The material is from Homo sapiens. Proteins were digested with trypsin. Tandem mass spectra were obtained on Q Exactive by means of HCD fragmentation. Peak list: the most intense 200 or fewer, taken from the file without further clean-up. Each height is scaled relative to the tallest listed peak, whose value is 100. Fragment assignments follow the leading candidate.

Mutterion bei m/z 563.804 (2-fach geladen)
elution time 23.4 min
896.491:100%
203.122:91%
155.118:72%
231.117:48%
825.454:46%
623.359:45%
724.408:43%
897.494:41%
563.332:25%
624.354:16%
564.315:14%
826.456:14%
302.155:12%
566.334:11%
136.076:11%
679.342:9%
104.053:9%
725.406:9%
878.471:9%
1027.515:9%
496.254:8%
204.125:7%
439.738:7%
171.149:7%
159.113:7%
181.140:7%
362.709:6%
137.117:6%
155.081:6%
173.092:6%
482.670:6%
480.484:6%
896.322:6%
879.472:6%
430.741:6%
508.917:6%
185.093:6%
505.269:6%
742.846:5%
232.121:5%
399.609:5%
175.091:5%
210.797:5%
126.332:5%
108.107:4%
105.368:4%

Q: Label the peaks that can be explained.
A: {"104.053": "M immonium", "155.081": "AT-H2O internal", "173.092": "AT internal", "181.140": "y1", "203.122": "a2", "204.125": "a2 M+1", "231.117": "b2", "232.121": "b2 M+1", "302.155": "b3", "362.709": "y7²⁺", "505.269": "y10-H2O²⁺", "566.334": "y5", "623.359": "y6", "724.408": "y7", "725.406": "y7 M+1", "825.454": "y8", "826.456": "y8 M+1", "896.491": "y9", "897.494": "y9 M+1"}

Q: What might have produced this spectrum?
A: VMATTGGTNLR[Label:13C(6)] (prob. 0.99)